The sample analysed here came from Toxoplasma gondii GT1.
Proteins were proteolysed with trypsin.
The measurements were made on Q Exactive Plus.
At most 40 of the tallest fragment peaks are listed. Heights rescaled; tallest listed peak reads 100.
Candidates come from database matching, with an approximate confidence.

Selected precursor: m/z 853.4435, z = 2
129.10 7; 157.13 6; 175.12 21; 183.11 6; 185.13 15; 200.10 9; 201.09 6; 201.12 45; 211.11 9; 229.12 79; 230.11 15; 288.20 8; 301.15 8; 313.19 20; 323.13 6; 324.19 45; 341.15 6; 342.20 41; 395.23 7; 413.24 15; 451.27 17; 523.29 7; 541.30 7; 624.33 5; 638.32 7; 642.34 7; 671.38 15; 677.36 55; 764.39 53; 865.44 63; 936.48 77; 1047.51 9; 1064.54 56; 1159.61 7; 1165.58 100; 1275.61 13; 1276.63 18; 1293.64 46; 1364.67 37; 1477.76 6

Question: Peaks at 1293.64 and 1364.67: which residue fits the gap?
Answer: The spacing comes out at 71.03. That corresponds to alanine (A), residue mass 71.04.

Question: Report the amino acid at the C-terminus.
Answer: Arginine (R).

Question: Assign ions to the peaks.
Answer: 175.12 (y1 +R), 288.20 (y2 +L), 451.27 (y3 +Y), 677.36 (y5 +PE), 764.39 (y6 +S), 865.44 (y7 +T), 936.48 (y8 +A), 1064.54 (y9 +Q), 1165.58 (y10 +T), 1293.64 (y11 +Q), 1364.67 (y12 +A), 1477.76 (y13 +L), 229.12 (b2 +EV), 342.20 (b3 +L), 413.24 (b4 +A), 541.30 (b5 +Q), 642.34 (b6 +T), 1047.51 (y9-NH3), 1275.61 (y11-H2O), 1276.63 (y11-NH3), 638.32 (y11-H2O^2), 211.11 (b2-H2O), 324.19 (b3-H2O), 395.23 (b4-H2O), 523.29 (b5-H2O), 624.33 (b6-H2O), 201.12 (a2), 157.13 (internal-LA-CO), 185.13 (internal-LA), 200.10 (internal-AQ), 230.11 (internal-QT), 301.15 (internal-AQT), 313.19 (internal-LAQ)

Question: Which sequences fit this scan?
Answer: EVLAQTQATSPEYLR (high, 99%)

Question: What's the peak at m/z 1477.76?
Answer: Ion y13 is the peak at m/z 1477.76: the last 13 residues (LAQTQATSPEYLR), charge 1+.

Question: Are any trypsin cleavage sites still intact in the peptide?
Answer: No missed sites.

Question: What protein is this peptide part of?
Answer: Signal recognition particle subunit SRP72 (TGGT1_275802, S7UNG8), residues 554 to 568.